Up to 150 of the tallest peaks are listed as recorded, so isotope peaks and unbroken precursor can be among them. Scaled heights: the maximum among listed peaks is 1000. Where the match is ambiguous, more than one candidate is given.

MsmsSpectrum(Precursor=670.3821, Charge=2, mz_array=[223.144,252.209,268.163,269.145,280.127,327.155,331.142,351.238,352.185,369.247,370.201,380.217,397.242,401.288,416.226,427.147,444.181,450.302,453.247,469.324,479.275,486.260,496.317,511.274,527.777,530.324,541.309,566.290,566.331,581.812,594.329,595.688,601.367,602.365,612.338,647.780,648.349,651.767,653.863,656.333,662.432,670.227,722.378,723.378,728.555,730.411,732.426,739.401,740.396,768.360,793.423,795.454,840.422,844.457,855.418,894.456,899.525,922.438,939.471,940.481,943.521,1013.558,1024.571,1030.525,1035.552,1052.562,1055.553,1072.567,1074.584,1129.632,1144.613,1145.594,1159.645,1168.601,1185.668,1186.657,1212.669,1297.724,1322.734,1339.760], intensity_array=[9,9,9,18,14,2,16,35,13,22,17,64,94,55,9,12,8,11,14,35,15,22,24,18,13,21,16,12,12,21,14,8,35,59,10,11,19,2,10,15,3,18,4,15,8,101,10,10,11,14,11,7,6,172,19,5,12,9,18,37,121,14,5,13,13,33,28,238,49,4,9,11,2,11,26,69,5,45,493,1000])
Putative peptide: (+26)-KLEVNEAELLR (75%)
Observed mass: 1338.750 Da
Fragment assignments:
| m/z | ion |
|---|---|
| 401.288 | y3 +LLR |
| 530.324 | y4 +E |
| 601.367 | y5 +A |
| 730.411 | y6 +E |
| 844.457 | y7 +N |
| 943.521 | y8 +V |
| 1072.567 | y9 +E |
| 1185.668 | y10 +L |
| 397.242 | b3 +(+26)-KLE |
| 496.317 | b4 +V |
| 739.401 | b6 +NE |
| 370.201 | b6++ |
| 939.471 | b8 +AE |
| 1052.562 | b9 +L |
| 1055.553 | y9-NH3 |
| 527.777 | y9-H2O++ |
| 1168.601 | y10-NH3 |
| 380.217 | b3-NH3 |
| 722.378 | b6-NH3 |
| 793.423 | b7-NH3 |
| 922.438 | b8-NH3 |
| 1035.552 | b9-NH3 |
| 369.247 | a3 |
| 1024.571 | a9 |
| 1339.760 | parent |

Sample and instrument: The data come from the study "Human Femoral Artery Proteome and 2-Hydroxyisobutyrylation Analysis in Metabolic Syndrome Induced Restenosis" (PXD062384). The sample was prepared from Homo sapiens. enzyme=trypsin. The instrument in this experiment was timsTOF Pro. Processing: isotope clusters collapsed and converted to charge 1; other peaks left as measured.